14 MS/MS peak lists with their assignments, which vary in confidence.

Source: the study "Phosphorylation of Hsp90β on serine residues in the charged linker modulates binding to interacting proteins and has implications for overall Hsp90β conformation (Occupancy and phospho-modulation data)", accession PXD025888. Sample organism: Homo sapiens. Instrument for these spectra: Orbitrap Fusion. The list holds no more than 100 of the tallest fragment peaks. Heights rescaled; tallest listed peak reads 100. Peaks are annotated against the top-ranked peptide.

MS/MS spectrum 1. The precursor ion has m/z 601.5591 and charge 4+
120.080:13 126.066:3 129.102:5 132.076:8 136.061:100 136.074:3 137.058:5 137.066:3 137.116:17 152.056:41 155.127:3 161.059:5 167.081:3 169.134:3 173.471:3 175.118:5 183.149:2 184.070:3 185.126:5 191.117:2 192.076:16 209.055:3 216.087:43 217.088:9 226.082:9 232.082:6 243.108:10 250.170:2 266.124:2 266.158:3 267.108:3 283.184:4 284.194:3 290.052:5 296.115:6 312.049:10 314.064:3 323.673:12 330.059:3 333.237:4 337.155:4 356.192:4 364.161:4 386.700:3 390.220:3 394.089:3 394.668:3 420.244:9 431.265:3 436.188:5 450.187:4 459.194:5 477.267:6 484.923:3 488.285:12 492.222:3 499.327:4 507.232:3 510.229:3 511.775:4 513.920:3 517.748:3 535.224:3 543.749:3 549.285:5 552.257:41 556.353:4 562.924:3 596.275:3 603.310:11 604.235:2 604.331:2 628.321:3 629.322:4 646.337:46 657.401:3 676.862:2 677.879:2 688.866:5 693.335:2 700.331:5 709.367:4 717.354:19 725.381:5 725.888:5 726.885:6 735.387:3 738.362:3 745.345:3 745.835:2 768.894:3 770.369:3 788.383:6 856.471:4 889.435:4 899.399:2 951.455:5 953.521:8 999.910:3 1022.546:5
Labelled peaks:
137.116: y(1)-H2O
155.127: y(1)
226.082: b(2)-NH3
243.108: b(2)
266.158: y(2)-NH3
283.184: y(2)
323.673: y(5)++
333.237: internal PVK(+8.01)
356.192: b(3)
364.161: internal PEH
420.244: y(3)
477.267: y(8)++
484.923: y(12)+++
492.222: internal PEHQ
511.775: y(9)-H3PO4++
549.285: y(4)
552.257: y(9)-NH3++
628.321: y(5)-H2O
646.337: y(5)
676.862: b(12)-H3PO4++
725.381: b(13)-H3PO4++
725.888: b(13)-H3PO4++ iso1
726.885: y(12)++
735.387: b(6)
856.471: y(7)
951.455: b(8)
953.521: y(8)
1022.546: y(9)-H3PO4
Peptide: NQLNK(+8.01)ETDPVK(+8.01)S(+79.97)PPLPEHQK(+8.01)
Confidence in the match: 99%
Other possibilities: nothing close
Elemental formula: C82[13C]18H164N23[15N]6O36P
Protein: Chromosome alignment-maintaining phosphoprotein 1 (CHAMP1, Q96JM3)
Neutral mass: 2402.207 Da

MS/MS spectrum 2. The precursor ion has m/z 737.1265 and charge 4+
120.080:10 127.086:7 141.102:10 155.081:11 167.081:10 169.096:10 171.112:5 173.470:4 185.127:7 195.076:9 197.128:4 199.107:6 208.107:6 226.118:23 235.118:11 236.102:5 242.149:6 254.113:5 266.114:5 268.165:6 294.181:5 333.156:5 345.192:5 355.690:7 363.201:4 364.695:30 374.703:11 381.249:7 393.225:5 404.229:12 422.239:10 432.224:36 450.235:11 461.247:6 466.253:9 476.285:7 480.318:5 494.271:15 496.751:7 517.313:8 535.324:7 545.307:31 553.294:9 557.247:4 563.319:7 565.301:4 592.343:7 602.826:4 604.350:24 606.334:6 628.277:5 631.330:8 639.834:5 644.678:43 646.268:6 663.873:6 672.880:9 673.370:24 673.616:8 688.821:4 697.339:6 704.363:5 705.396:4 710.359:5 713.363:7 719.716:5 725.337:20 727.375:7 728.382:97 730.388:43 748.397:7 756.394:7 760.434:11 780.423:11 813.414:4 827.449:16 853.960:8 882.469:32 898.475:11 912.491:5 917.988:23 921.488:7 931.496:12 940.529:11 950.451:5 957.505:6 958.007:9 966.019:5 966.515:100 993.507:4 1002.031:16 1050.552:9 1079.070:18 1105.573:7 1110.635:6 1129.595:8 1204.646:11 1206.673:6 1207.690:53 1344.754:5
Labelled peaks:
120.080: F immonium
127.086: internal GP-CO
141.102: internal PA-CO
155.081: internal GP
169.096: internal PA
171.112: internal GL
185.127: y(1)
197.128: internal PV
226.118: internal GPA
235.118: internal HP
242.149: internal LQ
254.113: b(3)-H3PO4
268.165: internal PGL
294.181: internal PPV
355.690: y(6)-H2O++
364.695: y(6)++
381.249: internal PGLL
393.225: y(3)
450.235: b(5)-H3PO4
480.318: internal PGLLV
494.271: y(4)
535.324: internal PPVLQ
563.319: b(6)-H3PO4
592.343: internal PPVLQG
604.350: y(11)++
631.330: y(5)
644.678: y(18)+++
663.873: y(12)-H2O++
672.880: y(12)++
673.616: y(26)++++
719.716: y(21)+++
728.382: y(6)
748.397: b(8)-H3PO4
780.423: y(14)++
827.449: y(7)
853.960: y(15)++
882.469: y(16)++
917.988: y(17)++
940.529: y(8)
957.505: y(18)-H2O++
958.007: y(18)-NH3++
966.515: y(18)++
1002.031: y(19)++
1050.552: y(20)++
1079.070: y(21)++
1110.635: y(10)
1207.690: y(11)
1344.754: y(12)
Peptide: SS(+79.97)PPVLQGPAPAGFSQHPGLLVPHTHAR(+10.01)
Confidence in the match: 85%
Other possibilities: S(+79.97)SPPVLQGPAPAGFSQHPGLLVPHTHAR(+10.01) (10%)
Elemental formula: C123[13C]6H200N35[15N]4O38P
Protein: Protein transport protein Sec16A (SEC16A, O15027)
Neutral mass: 2944.477 Da

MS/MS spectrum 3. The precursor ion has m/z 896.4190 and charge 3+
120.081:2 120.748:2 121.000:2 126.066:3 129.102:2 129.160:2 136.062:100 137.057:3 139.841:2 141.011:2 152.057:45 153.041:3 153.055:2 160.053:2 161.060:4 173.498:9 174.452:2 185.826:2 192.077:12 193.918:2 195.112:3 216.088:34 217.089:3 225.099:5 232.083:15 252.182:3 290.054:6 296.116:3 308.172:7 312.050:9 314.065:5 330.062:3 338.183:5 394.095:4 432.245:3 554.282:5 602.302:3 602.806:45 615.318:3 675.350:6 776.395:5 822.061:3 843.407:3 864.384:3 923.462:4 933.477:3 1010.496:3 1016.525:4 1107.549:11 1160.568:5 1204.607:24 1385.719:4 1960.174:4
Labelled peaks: no assignments
Peptide: no confident match
Neutral mass: 2686.235 Da

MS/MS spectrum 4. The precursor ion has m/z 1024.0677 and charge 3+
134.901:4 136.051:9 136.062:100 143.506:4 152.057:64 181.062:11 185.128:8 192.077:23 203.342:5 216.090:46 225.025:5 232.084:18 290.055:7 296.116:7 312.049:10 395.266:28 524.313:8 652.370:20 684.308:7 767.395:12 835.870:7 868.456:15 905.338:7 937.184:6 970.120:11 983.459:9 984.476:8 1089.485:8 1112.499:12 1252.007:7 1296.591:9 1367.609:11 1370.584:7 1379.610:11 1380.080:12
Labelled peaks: no assignments
Peptide: unassigned
Neutral mass: 3069.181 Da

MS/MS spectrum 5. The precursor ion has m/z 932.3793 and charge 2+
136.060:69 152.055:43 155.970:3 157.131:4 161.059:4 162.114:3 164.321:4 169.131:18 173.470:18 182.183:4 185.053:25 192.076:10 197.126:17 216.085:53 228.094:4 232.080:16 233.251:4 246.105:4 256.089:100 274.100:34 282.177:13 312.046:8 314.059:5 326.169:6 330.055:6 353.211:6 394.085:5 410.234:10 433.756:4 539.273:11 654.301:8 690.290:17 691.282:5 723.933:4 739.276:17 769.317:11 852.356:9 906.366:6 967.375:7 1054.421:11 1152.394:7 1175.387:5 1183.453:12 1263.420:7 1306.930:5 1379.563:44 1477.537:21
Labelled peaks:
169.131: internal PV-CO
185.053: b(2)-H2O
197.126: internal PV
246.105: a(3)
256.089: b(3)-H2O
274.100: b(3)
282.177: y(2)
326.169: internal PVE
353.211: y(3)
410.234: y(4)
539.273: y(5)
654.301: y(6)
690.290: y(13)-H3PO4++
739.276: y(13)++
769.317: y(7)
852.356: y(8)-H3PO4
967.375: y(9)-H3PO4
1054.421: y(10)-H3PO4
1152.394: y(10)
1183.453: y(11)-H3PO4
1263.420: y(11)-H2O
1379.563: y(13)-H3PO4
1477.537: y(13)
Peptide: DSAIPVESDT(+79.97)DDEGAPR(+10.01)
Confidence in the match: 75%
Other possibilities: DSAIPVES(+79.97)DTDDEGAPR(+10.01) (20%)
Protein: 60S ribosomal export protein NMD3 (NMD3, Q96D46)
Neutral mass: 1862.744 Da

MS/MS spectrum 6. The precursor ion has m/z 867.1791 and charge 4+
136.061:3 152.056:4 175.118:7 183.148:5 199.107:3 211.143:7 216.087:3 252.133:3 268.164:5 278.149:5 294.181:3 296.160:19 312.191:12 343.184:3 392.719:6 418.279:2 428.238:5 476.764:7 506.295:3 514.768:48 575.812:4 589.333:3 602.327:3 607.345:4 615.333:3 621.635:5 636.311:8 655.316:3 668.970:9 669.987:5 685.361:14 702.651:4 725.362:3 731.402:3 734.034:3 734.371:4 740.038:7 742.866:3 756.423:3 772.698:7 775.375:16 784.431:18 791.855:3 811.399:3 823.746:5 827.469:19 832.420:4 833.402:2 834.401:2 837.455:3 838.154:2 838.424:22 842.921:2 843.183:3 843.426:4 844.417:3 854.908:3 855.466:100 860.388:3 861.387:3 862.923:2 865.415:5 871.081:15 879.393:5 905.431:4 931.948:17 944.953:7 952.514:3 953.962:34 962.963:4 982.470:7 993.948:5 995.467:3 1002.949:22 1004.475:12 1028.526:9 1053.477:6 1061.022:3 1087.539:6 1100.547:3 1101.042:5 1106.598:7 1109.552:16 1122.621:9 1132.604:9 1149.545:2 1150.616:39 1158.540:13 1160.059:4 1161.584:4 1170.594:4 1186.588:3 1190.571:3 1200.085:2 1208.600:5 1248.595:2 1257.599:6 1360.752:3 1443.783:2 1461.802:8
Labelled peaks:
175.118: y(1)
183.148: internal PL-CO
199.107: internal PT
211.143: internal PL
268.164: internal VAP
278.149: internal PPT-H2O
294.181: internal TPL-H2O
296.160: internal PPT
312.191: internal TPL
343.184: b(6)++
392.719: b(7)++
428.238: b(8)++
476.764: b(9)++
506.295: internal PPTPL
514.768: y(9)++
575.812: b(11)++
607.345: internal PPTPLT
615.333: b(12)-H2O++
668.970: y(18)+++
685.361: b(6)
702.651: y(19)+++
731.402: b(14)++
742.866: y(14)-H3PO4++
772.698: y(21)+++
775.375: y(7)
784.431: b(7)
791.855: y(14)++
811.399: y(15)-H3PO4++
827.469: a(8)
837.455: b(8)-H2O
854.908: y(16)-H3PO4++
855.466: b(8)
860.388: y(15)++
862.923: precursor-NH3++++
871.081: y(24)+++
905.431: y(17)-H3PO4++
952.514: b(9)
953.962: y(18)-H3PO4++
993.948: y(18)-H2O++
1002.949: y(18)++
1004.475: y(19)-H3PO4++
1028.526: y(9)
1053.477: y(19)++
1061.022: y(20)-H3PO4++
1109.552: y(21)-H3PO4++
1122.621: a(11)
1132.604: b(11)-H2O
1149.545: y(21)-H2O++
1150.616: b(11)
1158.540: y(21)++
1170.594: b(23)-H3PO4++
1208.600: y(23)-H3PO4++
1248.595: y(23)-H2O++
1257.599: y(23)++
1360.752: b(13)
1443.783: b(14)-H2O
1461.802: b(14)
Peptide: LRGTQEVAPPTPLTPTSHTANTS(+79.97)PRPVSGMER
Confidence in the match: 95%
Other possibilities: nothing close
Elemental formula: C143H238N45O51PS
Protein: Casein kinase I isoform delta (CSNK1D, P48730)
Neutral mass: 3464.687 Da

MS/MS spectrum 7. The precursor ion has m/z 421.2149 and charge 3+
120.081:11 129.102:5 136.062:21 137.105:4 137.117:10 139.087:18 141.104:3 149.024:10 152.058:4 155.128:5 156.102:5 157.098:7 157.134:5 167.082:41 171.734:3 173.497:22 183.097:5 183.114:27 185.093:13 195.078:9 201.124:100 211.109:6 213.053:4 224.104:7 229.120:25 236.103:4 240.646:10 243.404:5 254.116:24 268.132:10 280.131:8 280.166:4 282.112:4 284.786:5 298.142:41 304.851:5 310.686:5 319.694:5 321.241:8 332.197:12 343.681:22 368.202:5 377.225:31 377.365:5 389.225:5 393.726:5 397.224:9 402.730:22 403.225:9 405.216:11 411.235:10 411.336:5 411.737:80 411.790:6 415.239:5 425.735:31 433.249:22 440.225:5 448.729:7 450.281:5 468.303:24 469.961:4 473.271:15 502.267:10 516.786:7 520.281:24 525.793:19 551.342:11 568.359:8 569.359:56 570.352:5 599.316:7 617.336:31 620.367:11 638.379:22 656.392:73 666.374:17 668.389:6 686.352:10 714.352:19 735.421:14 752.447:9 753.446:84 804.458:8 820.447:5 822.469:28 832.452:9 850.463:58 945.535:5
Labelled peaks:
120.081: F immonium
137.117: y(1)-H2O
155.128: y(1)
157.098: internal PS-CO
167.082: internal PS-H2O
185.093: internal PS
201.124: a(2)
211.109: b(2)-H2O
229.120: b(2)
319.694: y(5)-H2O++
321.241: y(2)
377.225: y(6)++
397.224: internal TFR(+10.01)-H2O
411.235: b(4)-H3PO4
411.737: y(7)-H3PO4++
415.239: internal TFR(+10.01)
468.303: y(3)
502.267: internal STFR(+10.01)
525.793: y(9)-H3PO4++
551.342: y(4)-H2O
569.359: y(4)
599.316: internal PSTFR(+10.01)
638.379: y(5)-H2O
656.392: y(5)
735.421: y(6)-H2O
753.446: y(6)
822.469: y(7)-H3PO4
Peptide: IDIS(+79.97)PSTFR(+10.01)K(+8.01)
Confidence in the match: 99%
Other possibilities: nothing close
Elemental formula: C40[13C]12H87N8[15N]6O19P
Protein: Thyroid hormone receptor-associated protein 3 (THRAP3, Q9Y2W1)
Neutral mass: 1260.623 Da

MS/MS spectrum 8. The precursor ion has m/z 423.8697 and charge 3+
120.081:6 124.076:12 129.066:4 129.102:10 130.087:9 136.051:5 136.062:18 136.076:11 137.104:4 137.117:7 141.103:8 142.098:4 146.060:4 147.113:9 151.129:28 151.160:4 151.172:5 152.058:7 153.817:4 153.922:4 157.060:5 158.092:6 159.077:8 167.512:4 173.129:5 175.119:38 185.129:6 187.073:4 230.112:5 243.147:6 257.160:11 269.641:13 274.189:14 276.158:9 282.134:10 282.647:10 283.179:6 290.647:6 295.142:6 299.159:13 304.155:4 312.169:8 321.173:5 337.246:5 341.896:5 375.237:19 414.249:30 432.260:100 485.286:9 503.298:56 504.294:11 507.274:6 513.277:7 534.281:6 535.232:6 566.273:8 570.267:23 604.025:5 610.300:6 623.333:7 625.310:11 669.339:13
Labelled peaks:
129.066: internal AG
158.092: y(1)-NH3
159.077: internal GT
175.119: y(1)
230.112: internal AGT
243.147: y(5)-H2O++
257.160: y(2)-NH3
274.189: y(2)
375.237: y(3)
414.249: y(4)-H2O
432.260: y(4)
485.286: y(5)-H2O
503.298: y(5)
504.294: y(5) iso1
570.267: b(5)-H3PO4
669.339: b(6)-H3PO4
Peptide: NERTS(+79.97)VAGTVR
Confidence in the match: 70%
Other possibilities: NERT(+79.97)SVAGTVR (25%)
Protein: NAD-dependent protein deacetylase sirtuin-1 (SIRT1, Q96EB6)
Neutral mass: 1268.587 Da

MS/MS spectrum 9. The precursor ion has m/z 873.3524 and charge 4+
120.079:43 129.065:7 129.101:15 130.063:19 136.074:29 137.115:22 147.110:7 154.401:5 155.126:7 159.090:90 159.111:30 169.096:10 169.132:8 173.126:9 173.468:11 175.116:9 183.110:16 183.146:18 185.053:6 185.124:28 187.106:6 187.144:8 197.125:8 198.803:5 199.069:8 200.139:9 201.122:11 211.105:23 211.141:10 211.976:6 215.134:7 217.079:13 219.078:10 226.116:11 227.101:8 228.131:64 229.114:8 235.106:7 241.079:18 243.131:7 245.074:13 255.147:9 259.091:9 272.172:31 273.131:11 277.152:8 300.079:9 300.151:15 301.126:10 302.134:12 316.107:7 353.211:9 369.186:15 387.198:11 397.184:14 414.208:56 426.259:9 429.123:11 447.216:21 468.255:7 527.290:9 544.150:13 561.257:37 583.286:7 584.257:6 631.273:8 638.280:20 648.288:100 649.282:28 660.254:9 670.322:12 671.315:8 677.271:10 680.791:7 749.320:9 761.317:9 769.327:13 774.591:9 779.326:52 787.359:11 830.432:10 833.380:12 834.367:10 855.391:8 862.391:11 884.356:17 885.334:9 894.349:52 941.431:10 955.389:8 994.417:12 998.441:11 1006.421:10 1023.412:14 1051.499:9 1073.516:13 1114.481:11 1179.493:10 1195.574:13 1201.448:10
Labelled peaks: no assignments
Peptide: unknown
Neutral mass: 3489.380 Da

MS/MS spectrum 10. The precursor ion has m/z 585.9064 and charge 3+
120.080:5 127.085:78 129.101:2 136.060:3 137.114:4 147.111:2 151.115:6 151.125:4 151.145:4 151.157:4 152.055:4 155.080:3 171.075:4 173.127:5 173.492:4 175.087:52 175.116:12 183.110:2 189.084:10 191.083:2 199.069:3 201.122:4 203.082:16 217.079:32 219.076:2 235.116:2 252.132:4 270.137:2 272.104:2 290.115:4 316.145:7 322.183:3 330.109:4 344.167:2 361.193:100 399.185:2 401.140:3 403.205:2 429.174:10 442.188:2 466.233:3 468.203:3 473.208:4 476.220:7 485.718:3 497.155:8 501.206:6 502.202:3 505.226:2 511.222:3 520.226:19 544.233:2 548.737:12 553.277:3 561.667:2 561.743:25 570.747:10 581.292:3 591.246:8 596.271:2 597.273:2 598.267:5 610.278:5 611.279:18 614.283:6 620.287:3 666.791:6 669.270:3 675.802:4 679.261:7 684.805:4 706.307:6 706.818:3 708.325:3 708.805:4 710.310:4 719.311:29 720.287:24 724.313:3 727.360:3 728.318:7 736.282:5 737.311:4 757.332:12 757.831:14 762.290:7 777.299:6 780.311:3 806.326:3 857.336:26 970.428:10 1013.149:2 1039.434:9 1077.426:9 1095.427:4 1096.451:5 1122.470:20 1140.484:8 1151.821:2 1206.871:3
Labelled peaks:
173.127: internal VT-CO
175.087: a(2)
175.116: y(1)
183.110: internal VT-H2O
189.084: internal SE-CO
191.083: internal MS-CO
199.069: internal SE-H2O
201.122: internal VT
203.082: b(2)
217.079: internal SE
219.076: internal MS
272.104: b(3)-H2O
290.115: b(3)
316.145: internal SEV
344.167: y(2)-NH3
361.193: y(2)
401.140: b(4)-H2O
429.174: y(6)++
476.220: y(3)
485.718: y(7)++
497.155: internal EVTS(+79.97)
520.226: y(8)-H3PO4++
570.747: y(9)-H3PO4++
591.246: y(4)
620.287: y(10)-H3PO4++
669.270: y(10)++
684.805: y(11)-H3PO4++
720.287: y(5)
728.318: y(12)-H3PO4++
777.299: y(12)++
857.336: y(6)
970.428: y(7)
1039.434: y(8)-H3PO4
1140.484: y(9)-H3PO4
Peptide: AMSEVTS(+79.97)LHEDDWR
Confidence in the match: 98%
Other possibilities: nothing close
Elemental formula: C70H107N20O29PS
Protein: Lipolysis-stimulated lipoprotein receptor (LSR, Q86X29)
Neutral mass: 1754.697 Da

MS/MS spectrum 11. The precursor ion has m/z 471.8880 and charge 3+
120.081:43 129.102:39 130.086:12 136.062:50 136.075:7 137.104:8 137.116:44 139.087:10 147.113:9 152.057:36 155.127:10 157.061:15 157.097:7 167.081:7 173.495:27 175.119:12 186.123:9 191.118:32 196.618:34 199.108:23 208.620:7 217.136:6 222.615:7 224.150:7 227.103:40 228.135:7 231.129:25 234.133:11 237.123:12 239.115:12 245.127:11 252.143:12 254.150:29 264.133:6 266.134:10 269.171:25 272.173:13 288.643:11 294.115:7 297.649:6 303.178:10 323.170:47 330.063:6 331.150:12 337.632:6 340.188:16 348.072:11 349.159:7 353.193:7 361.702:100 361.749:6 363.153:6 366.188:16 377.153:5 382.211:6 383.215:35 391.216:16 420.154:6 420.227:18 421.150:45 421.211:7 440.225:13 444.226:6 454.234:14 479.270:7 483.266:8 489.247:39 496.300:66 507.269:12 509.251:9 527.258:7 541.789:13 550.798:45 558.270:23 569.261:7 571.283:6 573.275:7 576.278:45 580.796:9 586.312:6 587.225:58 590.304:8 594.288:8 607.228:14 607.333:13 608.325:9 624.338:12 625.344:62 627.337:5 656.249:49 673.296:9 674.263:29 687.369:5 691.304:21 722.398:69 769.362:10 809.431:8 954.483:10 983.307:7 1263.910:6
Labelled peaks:
137.116: y(1)-H2O
155.127: y(1)
237.123: b(2)-NH3
252.143: y(2)-NH3
254.150: b(2)
269.171: y(2)
294.115: b(5)-H2O++
297.649: b(6)-H3PO4++
323.170: b(3)-H3PO4
337.632: b(6)-H2O++
340.188: internal PEL
361.702: y(6)++
366.188: y(3)-NH3
383.215: y(3)
420.227: b(4)-H3PO4
421.150: b(3)
440.225: y(8)-NH3++
454.234: internal PELN
479.270: y(4)-NH3
496.300: y(4)
587.225: b(5)-H2O
594.288: b(6)-H3PO4
607.333: y(5)-H2O
625.344: y(5)
674.263: b(6)-H2O
722.398: y(6)
809.431: y(7)
Peptide: SR(+10.01)S(+79.97)PSSPELNNK(+8.01)
Confidence in the match: 98%
Other possibilities: nothing close
Elemental formula: C41[13C]12H91N12[15N]6O24P
Protein: Serine/arginine repetitive matrix protein 2 (SRRM2, Q9UQ35)
Neutral mass: 1412.642 Da

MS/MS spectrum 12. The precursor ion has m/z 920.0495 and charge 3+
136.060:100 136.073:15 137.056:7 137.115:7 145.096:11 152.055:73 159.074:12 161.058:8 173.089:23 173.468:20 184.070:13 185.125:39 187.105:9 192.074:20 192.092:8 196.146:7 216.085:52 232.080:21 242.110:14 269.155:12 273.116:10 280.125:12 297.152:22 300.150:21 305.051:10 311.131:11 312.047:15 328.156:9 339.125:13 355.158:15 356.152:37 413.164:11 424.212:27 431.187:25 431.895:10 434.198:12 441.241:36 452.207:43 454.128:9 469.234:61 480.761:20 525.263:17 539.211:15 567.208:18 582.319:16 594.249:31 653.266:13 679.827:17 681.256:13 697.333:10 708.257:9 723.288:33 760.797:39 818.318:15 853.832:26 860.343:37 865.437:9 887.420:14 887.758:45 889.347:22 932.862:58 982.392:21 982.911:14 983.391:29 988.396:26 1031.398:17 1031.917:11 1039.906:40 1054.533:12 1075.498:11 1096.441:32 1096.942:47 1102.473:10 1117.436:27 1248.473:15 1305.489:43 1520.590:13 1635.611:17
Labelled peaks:
136.073: Y immonium
145.096: a(2)
159.074: internal SA
173.089: b(2)
185.125: y(1)
187.105: internal VS
242.110: b(3)-H3PO4
273.116: internal SQG
300.150: y(2)
356.152: b(4)-H3PO4
431.187: y(3)
454.128: b(4)
469.234: b(5)-H3PO4
539.211: a(5)
567.208: b(5)
582.319: b(6)-H3PO4
594.249: y(4)
697.333: b(7)-H3PO4
723.288: y(5)
760.797: y(12)++
818.318: y(13)++
853.832: y(14)++
860.343: y(6)
889.347: y(15)++
932.862: y(16)++
982.392: y(17)++
988.396: y(7)
1031.398: y(18)-NH3++
1031.917: y(18)-NH3++ iso1
1039.906: y(18)++
1096.441: y(19)++
1096.942: y(19)++ iso1
1117.436: y(8)
1248.473: y(9)
1305.489: y(10)
1520.590: y(12)
1635.611: y(13)
Peptide: TAS(+79.97)NIIDVSAADSQGMEQHEYMDR(+10.01)
Confidence in the match: 95%
Other possibilities: nothing close
Elemental formula: C102[13C]6H171N28[15N]4O46PS2
Protein: Ragulator complex protein LAMTOR1 (LAMTOR1, Q6IAA8)
Neutral mass: 2757.127 Da

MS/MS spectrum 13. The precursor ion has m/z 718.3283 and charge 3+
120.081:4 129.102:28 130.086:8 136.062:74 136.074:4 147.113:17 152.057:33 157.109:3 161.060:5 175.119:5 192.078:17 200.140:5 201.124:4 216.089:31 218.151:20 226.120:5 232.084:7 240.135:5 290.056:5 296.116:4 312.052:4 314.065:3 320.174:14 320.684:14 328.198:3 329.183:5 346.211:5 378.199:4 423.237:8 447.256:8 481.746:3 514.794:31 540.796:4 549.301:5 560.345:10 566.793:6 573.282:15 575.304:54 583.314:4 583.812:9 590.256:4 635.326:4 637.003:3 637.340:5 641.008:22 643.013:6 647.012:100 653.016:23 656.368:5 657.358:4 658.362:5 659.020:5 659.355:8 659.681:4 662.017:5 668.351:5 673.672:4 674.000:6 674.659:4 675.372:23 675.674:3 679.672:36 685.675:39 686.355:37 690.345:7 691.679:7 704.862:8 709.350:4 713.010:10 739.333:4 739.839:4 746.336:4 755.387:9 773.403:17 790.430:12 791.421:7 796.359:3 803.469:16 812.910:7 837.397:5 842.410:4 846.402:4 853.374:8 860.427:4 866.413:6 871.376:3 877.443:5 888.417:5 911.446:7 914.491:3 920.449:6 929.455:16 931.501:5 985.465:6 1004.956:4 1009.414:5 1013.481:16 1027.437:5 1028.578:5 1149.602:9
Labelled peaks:
129.102: y(1)-H2O
130.086: y(1)-NH3
136.074: Y immonium
147.113: y(1)
200.140: y(2)-H2O
201.124: y(2)-NH3
218.151: y(2)
320.174: b(2)
328.198: y(3)-H2O
329.183: y(3)-NH3
346.211: y(3)
447.256: y(4)
514.794: y(9)++
549.301: y(10)-H3PO4++
560.345: y(5)
573.282: b(5)-H3PO4
657.358: y(6)-H2O
675.372: y(6)
685.675: precursor-H3PO4+++
773.403: b(7)-H3PO4
803.469: y(7)
853.374: b(7)-H2O
860.427: b(8)-H3PO4
871.376: b(7)
914.491: y(8)-NH3
1027.437: b(9)-H3PO4
1028.578: y(9)
Peptide: RYPSS(+79.97)ISSS(+79.97)PQKDLTQAK
Confidence in the match: 60%
Other possibilities: RYPS(+79.97)SISSS(+79.97)PQKDLTQAK (25%)
Protein: Ubiquitin-associated protein 2-like (UBAP2L, Q14157)
Neutral mass: 2151.963 Da

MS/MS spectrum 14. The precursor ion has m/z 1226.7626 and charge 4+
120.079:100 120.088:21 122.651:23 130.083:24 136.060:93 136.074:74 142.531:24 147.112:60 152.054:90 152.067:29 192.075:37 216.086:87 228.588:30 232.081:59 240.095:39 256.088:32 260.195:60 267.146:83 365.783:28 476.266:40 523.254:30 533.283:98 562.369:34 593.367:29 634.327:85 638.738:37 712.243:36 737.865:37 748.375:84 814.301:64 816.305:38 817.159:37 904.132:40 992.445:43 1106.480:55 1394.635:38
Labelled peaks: no assignments
Peptide: no confident match
Neutral mass: 4903.021 Da